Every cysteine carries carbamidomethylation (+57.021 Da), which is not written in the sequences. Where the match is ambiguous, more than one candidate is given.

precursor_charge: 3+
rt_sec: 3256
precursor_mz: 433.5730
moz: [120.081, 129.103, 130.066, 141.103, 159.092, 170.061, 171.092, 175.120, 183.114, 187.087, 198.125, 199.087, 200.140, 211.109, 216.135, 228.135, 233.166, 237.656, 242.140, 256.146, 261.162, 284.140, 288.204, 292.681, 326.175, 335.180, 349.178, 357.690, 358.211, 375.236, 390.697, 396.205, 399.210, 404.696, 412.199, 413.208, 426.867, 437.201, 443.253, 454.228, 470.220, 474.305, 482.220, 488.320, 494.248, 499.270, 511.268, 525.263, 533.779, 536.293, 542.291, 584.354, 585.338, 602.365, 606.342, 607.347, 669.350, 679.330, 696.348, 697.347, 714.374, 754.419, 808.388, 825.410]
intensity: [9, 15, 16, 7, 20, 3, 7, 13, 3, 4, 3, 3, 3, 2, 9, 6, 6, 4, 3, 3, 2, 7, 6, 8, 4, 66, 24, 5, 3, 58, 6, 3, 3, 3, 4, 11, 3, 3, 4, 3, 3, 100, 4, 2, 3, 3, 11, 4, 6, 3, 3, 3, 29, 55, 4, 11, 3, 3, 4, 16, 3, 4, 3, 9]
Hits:
1) (+42.01)-GKWPWQVSLR [99%]
Mods: acetylation on the N-terminus
Elemental formula: C62H91N17O14
Calculated mass: 1297.6931 Da
Explained intensity: 64%
Bond coverage: 8 of 9
Protein match: Putative serine protease 29 (PRSS29P, A6NIE9)
Position in protein: 77-86
Species: Homo sapiens
Stretches of unproven order: G1-K2
What each peak is: 159.09 (imm W), 175.12 (y1), 200.14 (a2), 211.11 (b2-NH3), 228.14 (b2), 237.66 (y4++), 256.15 (int(WP-CO)), 284.14 (int(WP)), 288.20 (y2), 292.68 (y5-H2O++), 349.18 (b5++), 358.21 (y3-NH3), 375.24 (y3), 396.21 (b3-H2O), 404.70 (b6-NH3++), 412.20 (int(PWQ)), 413.21 (b6++), 443.25 (y7++), 454.23 (b7-NH3++), 470.22 (int(WPW)), 474.31 (y4), 511.27 (b4), 536.29 (y8++), 584.35 (y5-H2O), 585.34 (y5-NH3), 602.37 (y5), 669.35 (a5), 697.35 (b5), 808.39 (b6-NH3), 825.41 (b6)

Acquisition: In terms of species, the sample is from Homo sapiens. Fragmentation by HCD.